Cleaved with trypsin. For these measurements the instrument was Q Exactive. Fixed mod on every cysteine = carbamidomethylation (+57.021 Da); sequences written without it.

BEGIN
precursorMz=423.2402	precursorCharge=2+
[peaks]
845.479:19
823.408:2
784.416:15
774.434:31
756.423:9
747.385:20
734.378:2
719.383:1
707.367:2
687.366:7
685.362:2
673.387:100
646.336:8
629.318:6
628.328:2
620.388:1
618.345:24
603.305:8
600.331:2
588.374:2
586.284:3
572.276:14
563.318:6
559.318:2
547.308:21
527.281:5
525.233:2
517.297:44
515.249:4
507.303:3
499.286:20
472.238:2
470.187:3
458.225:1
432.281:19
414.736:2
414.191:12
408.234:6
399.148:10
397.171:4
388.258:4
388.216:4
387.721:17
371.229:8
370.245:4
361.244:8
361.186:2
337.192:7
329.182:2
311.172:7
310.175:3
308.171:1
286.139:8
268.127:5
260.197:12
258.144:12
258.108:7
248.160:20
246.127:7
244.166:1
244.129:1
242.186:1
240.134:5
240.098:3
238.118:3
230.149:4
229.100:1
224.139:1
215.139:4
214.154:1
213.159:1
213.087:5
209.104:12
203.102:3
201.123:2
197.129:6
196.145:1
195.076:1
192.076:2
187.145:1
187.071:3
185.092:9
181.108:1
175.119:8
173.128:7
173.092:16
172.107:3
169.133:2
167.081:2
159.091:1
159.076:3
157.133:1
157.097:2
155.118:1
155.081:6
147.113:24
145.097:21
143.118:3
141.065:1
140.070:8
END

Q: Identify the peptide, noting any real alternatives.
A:
1. ATK[+27.9949]EQLK (confidence 0.90)

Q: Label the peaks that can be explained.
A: 673.387 y5, 517.297 y4, 774.434 y6, 147.113 y1, 145.097 a2, 499.286 y4-H2O, 387.721 y6^2, 173.092 b2, 260.197 y2, 258.144 internal-TK[+27.9949], 756.423 y6-H2O, 371.229 y3-NH3, 286.139 internal-K[+27.9949]E, 258.108 internal-EQ, 311.172 b3-H2O, 155.081 b2-H2O, 268.127 internal-K[+27.9949]E-H2O, 240.134 internal-TK[+27.9949]-H2O, 527.281 internal-K[+27.9949]EQL, 515.249 internal-TK[+27.9949]EQ, 230.149 internal-TK[+27.9949]-CO, 370.245 y3-H2O, 388.258 y3, 240.098 internal-EQ-H2O, 586.284 b5, 329.182 b3, 458.225 b4, 242.186 y2-H2O

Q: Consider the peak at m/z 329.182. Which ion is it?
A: The identity of the m/z 329.182 peak is b3: the first 3 residues (ATK), charge 1+.